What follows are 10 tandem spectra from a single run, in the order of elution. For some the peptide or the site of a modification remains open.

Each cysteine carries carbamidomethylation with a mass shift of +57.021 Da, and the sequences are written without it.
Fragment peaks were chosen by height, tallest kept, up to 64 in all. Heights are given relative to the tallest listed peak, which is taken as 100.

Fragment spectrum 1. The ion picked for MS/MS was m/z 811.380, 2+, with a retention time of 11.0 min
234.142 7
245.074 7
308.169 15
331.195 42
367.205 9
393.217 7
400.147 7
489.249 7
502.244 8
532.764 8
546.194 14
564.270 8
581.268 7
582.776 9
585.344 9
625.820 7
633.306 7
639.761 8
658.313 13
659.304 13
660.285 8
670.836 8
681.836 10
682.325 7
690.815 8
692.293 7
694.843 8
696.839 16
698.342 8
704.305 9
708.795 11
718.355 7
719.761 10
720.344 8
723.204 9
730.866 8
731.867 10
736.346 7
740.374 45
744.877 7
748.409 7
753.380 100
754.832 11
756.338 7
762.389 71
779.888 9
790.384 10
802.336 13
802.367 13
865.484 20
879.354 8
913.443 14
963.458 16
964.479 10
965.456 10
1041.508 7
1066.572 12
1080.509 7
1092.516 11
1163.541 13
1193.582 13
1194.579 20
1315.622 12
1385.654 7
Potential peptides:
1) LSEEAEPRPTT(ph)PSK (confidence 0.90)
2) LSEEAEPRPT(ph)TPSK (confidence 0.10)
Monoisotopic mass: 1620.7396 Da | Explained intensity: 27% | Species: Mus musculus
Annotation (top candidate): 762.389 prec-H3PO4(2+); 331.195 y3; 865.484 y8-H3PO4; 963.458 y8; 1163.541 y10; 1193.582 b11-H3PO4; 802.367 prec-H2O(2+); 1092.516 y9; 754.832 y13(2+); 234.142 y2; 692.293 y6-H2O; 756.338 b7

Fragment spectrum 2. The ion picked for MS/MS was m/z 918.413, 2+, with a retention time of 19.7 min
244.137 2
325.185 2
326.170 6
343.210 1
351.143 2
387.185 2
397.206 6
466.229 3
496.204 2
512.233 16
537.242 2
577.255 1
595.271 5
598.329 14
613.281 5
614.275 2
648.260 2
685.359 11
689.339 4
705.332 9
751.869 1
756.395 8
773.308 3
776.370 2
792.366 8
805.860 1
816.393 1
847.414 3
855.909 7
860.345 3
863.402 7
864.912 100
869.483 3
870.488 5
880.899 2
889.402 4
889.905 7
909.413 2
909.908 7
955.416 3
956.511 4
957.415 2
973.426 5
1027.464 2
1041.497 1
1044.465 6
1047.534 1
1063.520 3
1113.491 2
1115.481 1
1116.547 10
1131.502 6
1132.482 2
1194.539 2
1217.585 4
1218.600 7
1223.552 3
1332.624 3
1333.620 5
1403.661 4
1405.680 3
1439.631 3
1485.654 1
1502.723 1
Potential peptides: no reliable match

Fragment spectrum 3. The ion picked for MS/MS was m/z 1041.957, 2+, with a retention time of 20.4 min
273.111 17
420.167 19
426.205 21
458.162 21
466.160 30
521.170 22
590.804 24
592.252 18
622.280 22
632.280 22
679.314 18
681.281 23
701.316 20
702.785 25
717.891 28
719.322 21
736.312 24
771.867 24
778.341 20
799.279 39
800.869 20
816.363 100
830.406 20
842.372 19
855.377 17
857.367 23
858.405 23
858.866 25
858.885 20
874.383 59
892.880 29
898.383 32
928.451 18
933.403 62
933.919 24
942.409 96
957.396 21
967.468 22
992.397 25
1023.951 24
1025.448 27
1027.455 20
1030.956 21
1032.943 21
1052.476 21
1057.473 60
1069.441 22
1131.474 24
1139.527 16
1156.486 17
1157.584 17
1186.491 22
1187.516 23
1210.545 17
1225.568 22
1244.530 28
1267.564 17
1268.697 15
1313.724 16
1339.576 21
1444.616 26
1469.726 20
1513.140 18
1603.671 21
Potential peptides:
1) FPSGNQGGAGPSQGSGGGTGGSVY (confidence 0.60)
Annotation: 816.363 b9; 1057.473 b12; 898.383 y11; 736.312 y9-H2O; 622.280 y7-H2O; 1032.943 prec-H2O(2+); 679.314 y8-H2O; 1210.545 y14; 855.377 b10-H2O; 1267.564 y15

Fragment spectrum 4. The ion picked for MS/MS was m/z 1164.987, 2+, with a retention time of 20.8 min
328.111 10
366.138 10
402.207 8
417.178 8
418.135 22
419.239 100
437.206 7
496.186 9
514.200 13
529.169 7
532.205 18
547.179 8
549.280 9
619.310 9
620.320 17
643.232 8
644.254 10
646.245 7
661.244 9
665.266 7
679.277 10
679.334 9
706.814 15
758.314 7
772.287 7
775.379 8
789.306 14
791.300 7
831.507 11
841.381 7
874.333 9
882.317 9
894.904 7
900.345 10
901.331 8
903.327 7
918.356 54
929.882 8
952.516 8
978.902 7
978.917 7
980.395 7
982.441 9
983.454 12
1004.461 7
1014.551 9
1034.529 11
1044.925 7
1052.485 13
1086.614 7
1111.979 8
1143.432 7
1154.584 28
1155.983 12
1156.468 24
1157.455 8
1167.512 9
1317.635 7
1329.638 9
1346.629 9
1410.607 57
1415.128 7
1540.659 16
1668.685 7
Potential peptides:
1) ELECEQEPTCASQM(ox)AEPFR via the M+1 peak (confidence 0.90)
Monoisotopic mass: 2326.9504 Da | Explained intensity: 46% | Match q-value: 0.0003 | Species: Mus musculus
Annotation: 419.239 y3; 1410.607 y12; 918.356 b7; 418.135 internal CEQ; 532.205 b4; 789.306 b6; 514.200 b4-H2O; 1052.485 y9; 1155.983 prec-NH3(2+); 900.345 b7-H2O; 619.310 y5; 661.244 b5; 547.179 internal ECEQ; 643.232 b5-H2O; 402.207 y3-NH3; 901.331 b7-NH3; 978.902 y16(2+); 772.287 b6-NH3

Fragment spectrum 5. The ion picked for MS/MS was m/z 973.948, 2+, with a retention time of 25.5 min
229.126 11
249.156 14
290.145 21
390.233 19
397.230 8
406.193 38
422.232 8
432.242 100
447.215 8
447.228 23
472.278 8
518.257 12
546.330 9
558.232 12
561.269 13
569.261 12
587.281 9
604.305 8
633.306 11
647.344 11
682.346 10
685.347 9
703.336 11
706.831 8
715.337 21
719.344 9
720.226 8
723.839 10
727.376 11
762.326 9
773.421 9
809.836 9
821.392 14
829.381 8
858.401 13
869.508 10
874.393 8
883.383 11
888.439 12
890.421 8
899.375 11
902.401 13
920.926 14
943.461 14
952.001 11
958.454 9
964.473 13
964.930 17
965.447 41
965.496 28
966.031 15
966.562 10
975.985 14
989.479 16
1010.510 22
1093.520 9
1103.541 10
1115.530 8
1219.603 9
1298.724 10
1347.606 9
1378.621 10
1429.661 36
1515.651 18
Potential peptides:
1) YLEYLNM(ox)DDNNIPSTK via the M+1 peak (confidence 0.60)
2) YLEYLN(deam)M(ox)DDNNIPSTK (confidence 0.20)
Annotation (top candidate): 432.242 y4; 406.193 b3; 964.930 prec-NH3(2+); 249.156 a2; 569.261 b4; 888.439 y8; 682.346 b5; 773.421 y7; 762.326 y13-NH3(2+)

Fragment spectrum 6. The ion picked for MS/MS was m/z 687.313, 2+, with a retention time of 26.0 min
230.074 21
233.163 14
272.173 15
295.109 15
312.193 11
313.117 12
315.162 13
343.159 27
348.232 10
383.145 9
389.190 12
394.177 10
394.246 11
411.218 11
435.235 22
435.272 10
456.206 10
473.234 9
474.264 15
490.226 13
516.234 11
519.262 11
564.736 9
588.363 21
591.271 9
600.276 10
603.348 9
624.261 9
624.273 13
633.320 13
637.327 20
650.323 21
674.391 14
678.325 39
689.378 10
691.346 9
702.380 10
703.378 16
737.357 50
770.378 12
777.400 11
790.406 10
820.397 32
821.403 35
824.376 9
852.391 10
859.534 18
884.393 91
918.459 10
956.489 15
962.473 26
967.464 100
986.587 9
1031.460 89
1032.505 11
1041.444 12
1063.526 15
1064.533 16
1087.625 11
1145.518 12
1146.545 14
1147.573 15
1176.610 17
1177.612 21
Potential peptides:
1) N(deam)NIFM(ox)SNTYPR (confidence 0.60)
2) NN(deam)IFM(ox)SNTYPR (confidence 0.40)
Species: Mus musculus
Annotation (top candidate): 967.464 y8-CH4SO; 884.393 y7; 1031.460 y8; 737.357 y6; 820.397 y7-CH4SO; 343.159 b3; 435.235 y3; 230.074 b2; 650.323 y5; 272.173 y2; 315.162 a3; 490.226 b4; 516.234 y8(2+); 519.262 y4-NH3

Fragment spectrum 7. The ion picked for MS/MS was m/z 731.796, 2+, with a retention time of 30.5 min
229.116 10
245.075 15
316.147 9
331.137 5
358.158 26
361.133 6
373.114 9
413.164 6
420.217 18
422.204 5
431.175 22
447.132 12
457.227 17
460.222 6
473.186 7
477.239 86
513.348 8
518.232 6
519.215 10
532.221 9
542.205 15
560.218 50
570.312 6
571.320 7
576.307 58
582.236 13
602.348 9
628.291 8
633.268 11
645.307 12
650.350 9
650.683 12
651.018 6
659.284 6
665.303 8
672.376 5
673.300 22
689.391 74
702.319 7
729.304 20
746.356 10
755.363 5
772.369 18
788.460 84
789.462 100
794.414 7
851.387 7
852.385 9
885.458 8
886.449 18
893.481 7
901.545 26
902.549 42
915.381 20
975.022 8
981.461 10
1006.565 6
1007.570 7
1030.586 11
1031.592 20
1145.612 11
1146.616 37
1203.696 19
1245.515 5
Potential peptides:
1) SESGWWFCQM(ox)K via the M+1 peak (confidence 0.90)
Monoisotopic mass: 1460.5853 Da | Explained intensity: 8% | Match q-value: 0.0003 | Species: Mus musculus
Annotation: 729.304 y5; 915.381 y6; 582.236 y4; 852.385 y6-CH4SO iso1; 665.303 y5-CH4SO; 851.387 y6-CH4SO; 361.133 b4; 422.204 y3; 1245.515 y9

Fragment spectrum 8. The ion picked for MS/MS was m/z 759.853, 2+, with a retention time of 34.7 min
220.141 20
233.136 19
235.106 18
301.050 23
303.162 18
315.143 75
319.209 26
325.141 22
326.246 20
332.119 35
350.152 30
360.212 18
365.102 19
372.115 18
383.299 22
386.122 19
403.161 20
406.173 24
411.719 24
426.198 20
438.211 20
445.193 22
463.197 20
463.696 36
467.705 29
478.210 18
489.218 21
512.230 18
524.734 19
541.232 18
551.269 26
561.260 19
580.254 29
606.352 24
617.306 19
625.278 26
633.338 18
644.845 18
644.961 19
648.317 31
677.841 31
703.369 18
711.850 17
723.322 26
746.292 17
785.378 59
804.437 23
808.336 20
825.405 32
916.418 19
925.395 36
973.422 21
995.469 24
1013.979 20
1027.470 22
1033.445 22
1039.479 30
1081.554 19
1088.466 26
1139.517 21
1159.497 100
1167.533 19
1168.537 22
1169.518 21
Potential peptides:
1) AYWQVHMDQLEV (confidence 0.30)
Annotation: 1159.497 b9; 785.378 b6; 648.317 b5; 580.254 b9(2+); 916.418 b7; 235.106 b2; 360.212 y3

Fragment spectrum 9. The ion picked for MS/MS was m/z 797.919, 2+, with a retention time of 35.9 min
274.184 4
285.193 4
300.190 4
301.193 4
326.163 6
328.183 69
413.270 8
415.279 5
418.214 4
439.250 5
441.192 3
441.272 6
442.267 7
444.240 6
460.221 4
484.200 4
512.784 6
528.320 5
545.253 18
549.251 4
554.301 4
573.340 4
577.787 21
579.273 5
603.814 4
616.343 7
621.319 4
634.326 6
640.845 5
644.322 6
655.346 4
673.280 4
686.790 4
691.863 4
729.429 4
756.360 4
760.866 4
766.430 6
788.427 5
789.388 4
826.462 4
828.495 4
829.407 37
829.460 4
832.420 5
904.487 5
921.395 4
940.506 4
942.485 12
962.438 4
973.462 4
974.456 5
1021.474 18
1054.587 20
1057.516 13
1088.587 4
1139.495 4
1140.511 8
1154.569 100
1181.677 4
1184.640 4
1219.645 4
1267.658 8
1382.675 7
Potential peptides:
1) VLDLPDLPEDELAR (confidence 0.90)
Monoisotopic mass: 1593.8250 Da | Explained intensity: 51% | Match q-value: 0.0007 | Species: Mus musculus
Annotation: 1154.569 y10; 328.183 b3; 829.407 y7; 577.787 y10(2+); 1057.516 y9; 942.485 y8; 1267.658 y11; 1382.675 y12; 441.272 b4; 634.326 y11(2+); 766.430 b7; 300.190 a3

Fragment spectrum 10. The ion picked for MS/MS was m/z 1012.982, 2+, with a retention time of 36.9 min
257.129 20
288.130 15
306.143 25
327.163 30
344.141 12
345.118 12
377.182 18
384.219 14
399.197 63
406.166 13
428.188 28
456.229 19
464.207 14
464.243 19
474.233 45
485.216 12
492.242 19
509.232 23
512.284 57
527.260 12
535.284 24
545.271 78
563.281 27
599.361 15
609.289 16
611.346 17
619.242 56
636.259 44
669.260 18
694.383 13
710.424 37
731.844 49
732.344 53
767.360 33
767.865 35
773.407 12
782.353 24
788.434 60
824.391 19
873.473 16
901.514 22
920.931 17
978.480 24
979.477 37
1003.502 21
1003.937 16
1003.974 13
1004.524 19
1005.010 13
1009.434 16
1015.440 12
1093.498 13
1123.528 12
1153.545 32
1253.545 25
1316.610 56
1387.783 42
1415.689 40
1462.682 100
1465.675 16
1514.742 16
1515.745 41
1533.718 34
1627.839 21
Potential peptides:
1) SVSAFAPICNPVLCSW(diox)GK (confidence 0.35)
Annotation: 1462.682 y12; 545.271 b6-H2O; 732.344 y12(2+) iso1; 731.844 y12(2+); 474.233 b5-H2O; 767.865 y13(2+) iso1; 1533.718 y13; 767.360 y13(2+); 327.163 b4-H2O; 563.281 b6; 306.143 internal SAF; 782.353 y6; 535.284 a6; 978.480 y8; 509.232 y4; 492.242 b5; 669.260 y5; 377.182 internal SAFA; 1003.974 prec-H2O(2+); 773.407 b8; 485.216 internal PICN

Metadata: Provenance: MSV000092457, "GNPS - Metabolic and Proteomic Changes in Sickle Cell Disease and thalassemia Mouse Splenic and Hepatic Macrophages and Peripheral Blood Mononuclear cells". The specimen is from Mus musculus. Sample conditions: material: spleen macrophages; health: beta-thalassemia; genotype: Hbbth3/+ (heterozygous beta1/beta2 globin deletion). Enzyme: trypsin. The instrument in this experiment was timsTOF Pro 2.